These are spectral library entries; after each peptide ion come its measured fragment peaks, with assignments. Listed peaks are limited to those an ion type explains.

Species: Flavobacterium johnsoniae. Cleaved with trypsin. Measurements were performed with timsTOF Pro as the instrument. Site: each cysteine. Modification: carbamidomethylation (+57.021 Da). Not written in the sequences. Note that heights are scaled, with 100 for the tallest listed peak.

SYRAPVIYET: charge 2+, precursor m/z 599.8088
231.0964 <8> [y2-18]
249.1106 <4> [y2]
394.1580 <12> [y3-18]
478.2409 <5> [b4]
590.7955 <3> [prec-18^2]
674.3630 <41> [b6]
759.4491 <10> [a7]
787.4442 <100> [b7]
950.5145 <7> [b8]
1079.5400 <17> [b9]
Confidence: 0.98

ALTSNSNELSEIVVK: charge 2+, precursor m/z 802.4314
246.1851 <9> [y2]
286.1799 <18> [b3]
345.2525 <14> [y3]
355.1945 <14> [b4-18]
373.2054 <13> [b4]
458.3329 <20> [y4]
470.2303 <9> [b5-17]
556.2739 <11> [b6-18]
557.2626 <27> [b6-17]
607.3251 <11> [y11-18^2]
674.4067 <35> [y6]
688.3249 <25> [b7]
701.3602 <19> [y13-18^2]
787.4961 <89> [y7]
793.4307 <34> [prec-18^2]
817.3669 <10> [b8]
916.5314 <34> [y8]
1117.6161 <58> [y10]
1231.6443 <9> [y11]
1232.6453 <12> [y11 isotope]
1318.6888 <57> [y12]
1419.7310 <100> [y13]
Confidence: 0.99

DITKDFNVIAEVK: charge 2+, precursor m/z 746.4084
246.1801 <1> [y2]
357.2118 <2> [y3-18]
446.2571 <3> [y4]
458.2584 <1> [b4]
559.3001 <1> [b10^2]
573.2838 <1> [b5]
581.8238 <7> [y10^2]
632.3494 <7> [y11^2]
632.8539 <7> [y11^2 isotope]
658.4164 <1> [y6]
688.8912 <3> [y12^2]
737.4073 <1> [prec-18^2]
834.4017 <2> [b7]
933.4675 <3> [b8]
1034.5651 <3> [y9]
1246.6261 <2> [b11]
1491.8066 <100> [prec]
Confidence: 0.99